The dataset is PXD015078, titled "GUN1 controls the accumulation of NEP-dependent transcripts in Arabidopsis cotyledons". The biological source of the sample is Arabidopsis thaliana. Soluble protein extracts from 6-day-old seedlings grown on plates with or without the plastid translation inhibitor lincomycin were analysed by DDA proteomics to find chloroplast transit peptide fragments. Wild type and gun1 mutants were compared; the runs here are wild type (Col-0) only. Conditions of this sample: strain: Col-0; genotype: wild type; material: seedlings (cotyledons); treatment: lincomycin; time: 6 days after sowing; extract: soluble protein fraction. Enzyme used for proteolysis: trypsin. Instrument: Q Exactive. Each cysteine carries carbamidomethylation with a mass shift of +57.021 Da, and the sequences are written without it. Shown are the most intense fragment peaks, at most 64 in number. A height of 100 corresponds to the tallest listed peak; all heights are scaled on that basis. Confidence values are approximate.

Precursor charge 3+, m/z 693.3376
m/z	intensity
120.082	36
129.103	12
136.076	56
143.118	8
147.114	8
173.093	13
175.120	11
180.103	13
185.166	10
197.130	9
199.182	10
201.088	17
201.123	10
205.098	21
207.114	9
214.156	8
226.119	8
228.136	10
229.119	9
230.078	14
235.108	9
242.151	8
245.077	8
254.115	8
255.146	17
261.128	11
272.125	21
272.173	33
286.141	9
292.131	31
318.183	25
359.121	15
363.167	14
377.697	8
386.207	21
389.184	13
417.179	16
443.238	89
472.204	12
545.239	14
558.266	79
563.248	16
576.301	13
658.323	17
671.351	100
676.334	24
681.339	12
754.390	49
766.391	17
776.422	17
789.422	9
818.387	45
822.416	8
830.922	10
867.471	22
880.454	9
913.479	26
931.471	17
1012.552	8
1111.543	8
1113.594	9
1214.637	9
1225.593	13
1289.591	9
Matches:
* EAAYQIINDELM(+15.99)LDGNPR, probability 99%
Mods: oxidation on M12; Formula: C88H140N24O32S; Precursor error: +5.9 ppm; Bond coverage: 13 of 17; Measured neutral mass: 2076.991 Da
What each peak is: Y immonium (136.076), a2 (173.093), y1 (175.120), b2 (201.088), LD-CO internal (201.123), AY-CO internal (207.114), QI-CO internal (214.156), IN internal (228.136), LD internal (229.119), ND internal (230.078), AY internal (235.108), QI internal (242.151), DE internal (245.077), b3-H2O (254.115), y2-NH3 (255.146), LM(+15.99) internal (261.128), b3 (272.125), y2 (272.173), LDG internal (286.141), YQ internal (292.131), NDE internal (359.121), AYQ internal (363.167), b4-H2O (417.179), y4 (443.238), INDE internal (472.204), b5-H2O (545.239), y5 (558.266), b5 (563.248), b6-H2O (658.323), y6 (671.351), b6 (676.334), y7-CH4SO (754.390), b7 (789.422), y7 (818.387), y14(2+) (822.416), y8-CH4SO (867.471), y8 (931.471), y10-CH4SO (1111.543), y11-CH4SO (1225.593), y11 (1289.591)